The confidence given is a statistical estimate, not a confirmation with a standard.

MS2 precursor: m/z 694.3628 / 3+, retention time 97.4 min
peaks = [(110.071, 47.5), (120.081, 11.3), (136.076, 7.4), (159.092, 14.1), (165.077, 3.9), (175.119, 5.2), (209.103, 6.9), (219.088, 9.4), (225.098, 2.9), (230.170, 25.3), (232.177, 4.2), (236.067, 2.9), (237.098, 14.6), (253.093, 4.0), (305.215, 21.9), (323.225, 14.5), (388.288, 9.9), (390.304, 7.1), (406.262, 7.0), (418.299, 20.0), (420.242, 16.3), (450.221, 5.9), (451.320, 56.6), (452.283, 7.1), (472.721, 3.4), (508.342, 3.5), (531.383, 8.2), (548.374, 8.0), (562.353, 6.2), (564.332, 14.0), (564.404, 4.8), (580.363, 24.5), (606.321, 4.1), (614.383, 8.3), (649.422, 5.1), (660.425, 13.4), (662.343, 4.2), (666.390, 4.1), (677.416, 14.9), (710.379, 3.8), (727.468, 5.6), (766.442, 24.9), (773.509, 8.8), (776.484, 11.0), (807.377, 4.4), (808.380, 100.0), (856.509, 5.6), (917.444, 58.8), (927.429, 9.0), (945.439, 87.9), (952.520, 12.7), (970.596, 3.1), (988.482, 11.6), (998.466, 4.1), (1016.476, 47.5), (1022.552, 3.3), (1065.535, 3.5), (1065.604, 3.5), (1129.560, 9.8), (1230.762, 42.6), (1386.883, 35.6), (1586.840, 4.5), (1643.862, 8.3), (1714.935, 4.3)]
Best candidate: (tmtpro)-DWSDHALWWEK(tmtpro) (confidence 0.99)
Mods: a TMTpro tag on the N-terminus and a TMTpro tag on K11 | Calculated monoisotopic mass: 2080.0664 Da | Mass error: +0.1 ppm | Matched intensity: 59% | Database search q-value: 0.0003 | Source protein: Fermitin family homolog 2 (Fermt2, Q8CIB5) | Location: 57-67
Fragment assignments:
- 451.320: y1
- 580.363: y2
- 766.442: y3
- 952.520: y4
- 1065.604: y5
- 420.242: b1
- 606.321: b2
- 808.380: b4
- 945.439: b5
- 1016.476: b6
- 1129.560: b7
- 562.353: y2-H2O
- 927.429: b5-H2O
- 998.466: b6-H2O
- 917.444: a5
- 988.482: a6
- 209.103: internal HA
- 225.098: internal DH-CO
- 253.093: internal DH
- 110.071: imm(H)
- 159.092: imm(W)
- 305.215: intact tag

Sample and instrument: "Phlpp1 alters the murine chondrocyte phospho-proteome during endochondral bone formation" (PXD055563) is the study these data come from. Origin (species): Mus musculus. Sample details: material: chondrocytes; extract: total protein (unenriched); fraction: 07. Digestion of the proteins employed trypsin. Acquired on Orbitrap Fusion Lumos.